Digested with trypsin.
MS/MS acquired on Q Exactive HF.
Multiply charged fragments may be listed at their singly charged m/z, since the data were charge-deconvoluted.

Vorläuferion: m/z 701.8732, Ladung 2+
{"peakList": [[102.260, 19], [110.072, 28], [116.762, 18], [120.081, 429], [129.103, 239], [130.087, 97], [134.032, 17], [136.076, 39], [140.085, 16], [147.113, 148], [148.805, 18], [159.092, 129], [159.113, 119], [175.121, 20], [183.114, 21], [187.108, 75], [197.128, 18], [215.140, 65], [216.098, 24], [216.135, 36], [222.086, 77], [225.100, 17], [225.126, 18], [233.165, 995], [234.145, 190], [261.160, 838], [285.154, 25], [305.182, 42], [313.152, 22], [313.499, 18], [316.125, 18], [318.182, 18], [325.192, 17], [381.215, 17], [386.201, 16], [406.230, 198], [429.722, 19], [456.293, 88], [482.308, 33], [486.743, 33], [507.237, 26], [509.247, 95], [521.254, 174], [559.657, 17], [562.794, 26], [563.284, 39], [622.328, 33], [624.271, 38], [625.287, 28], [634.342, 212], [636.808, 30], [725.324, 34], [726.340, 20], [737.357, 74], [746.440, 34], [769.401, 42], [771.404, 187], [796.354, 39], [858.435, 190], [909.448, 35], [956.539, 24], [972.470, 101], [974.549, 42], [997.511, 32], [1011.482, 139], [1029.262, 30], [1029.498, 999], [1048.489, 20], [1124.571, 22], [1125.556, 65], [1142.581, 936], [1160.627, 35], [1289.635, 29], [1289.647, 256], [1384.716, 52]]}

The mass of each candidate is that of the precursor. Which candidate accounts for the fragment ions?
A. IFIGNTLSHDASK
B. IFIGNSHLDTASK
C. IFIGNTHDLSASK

It's B: IFIGNSHLDTASK.

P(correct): 99%
Annotated peaks:
* 110.072 = imm(H)
* 120.081 = imm(F)
* 129.103 = y1-H2O
* 130.087 = y1-NH3
* 147.113 = y1
* 216.135 = y2-H2O
* 225.100 = internal-SH
* 233.165 = a2
* 234.145 = y2
* 261.160 = b2
* 285.154 = internal-IGN
* 305.182 = y3
* 318.182 = internal-FIG
* 386.201 = y7^2
* 406.230 = y4
* 429.722 = y8^2
* 486.743 = y9^2
* 521.254 = y5
* 562.794 = y11-H2O^2
* 563.284 = y11-NH3^2
* 634.342 = y6
* 636.808 = y12-NH3^2
* 769.401 = b7
* 771.404 = y7
* 858.435 = y8
* 972.470 = y9
* 997.511 = b9
* 1011.482 = y10-H2O
* 1029.498 = y10
* 1124.571 = y11-H2O
* 1125.556 = y11-NH3
* 1142.581 = y11
* 1289.647 = y12